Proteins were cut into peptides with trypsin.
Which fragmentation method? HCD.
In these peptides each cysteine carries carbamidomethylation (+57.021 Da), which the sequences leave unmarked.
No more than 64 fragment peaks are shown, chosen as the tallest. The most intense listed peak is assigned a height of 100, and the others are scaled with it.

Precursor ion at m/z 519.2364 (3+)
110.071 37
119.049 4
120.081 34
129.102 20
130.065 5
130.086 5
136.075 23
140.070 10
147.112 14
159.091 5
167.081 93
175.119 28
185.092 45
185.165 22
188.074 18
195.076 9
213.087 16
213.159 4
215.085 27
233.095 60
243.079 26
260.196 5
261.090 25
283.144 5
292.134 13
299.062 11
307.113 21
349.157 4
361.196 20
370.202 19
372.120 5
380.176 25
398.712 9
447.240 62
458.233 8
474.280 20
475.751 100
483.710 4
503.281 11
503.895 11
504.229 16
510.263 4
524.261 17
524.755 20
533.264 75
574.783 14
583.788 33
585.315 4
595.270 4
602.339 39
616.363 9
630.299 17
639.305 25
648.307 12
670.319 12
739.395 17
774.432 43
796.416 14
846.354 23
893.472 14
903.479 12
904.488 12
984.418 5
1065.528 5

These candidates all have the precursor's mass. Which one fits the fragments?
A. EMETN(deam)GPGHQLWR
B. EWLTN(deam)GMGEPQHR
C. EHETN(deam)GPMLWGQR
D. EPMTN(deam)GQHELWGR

Select A (EMETN(deam)GPGHQLWR). Ion matches (b and y): 16 for A, 1 for B, 1 for C and 1 for D.

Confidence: 0.99
Matched peaks: {"y1+": 175.119, "y2+": 361.196, "y3+": 474.280, "y4+": 602.339, "y5+": 739.395, "y5++": 370.202, "y6+": 796.416, "y6++": 398.712, "y7+": 893.472, "y7++": 447.240, "y8++": 475.751, "y9+": 1065.528, "y9++": 533.264, "y10++": 583.788, "y11++": 648.307, "b2+": 261.090, "y4-NH3+": 585.315, "y9-NH3++": 524.755, "y10-H2O++": 574.783, "y11-H2O++": 639.305, "b2-H2O+": 243.079, "b3-H2O+": 372.120, "a2+": 233.095, "Imm-H": 110.071, "Imm-W": 159.091}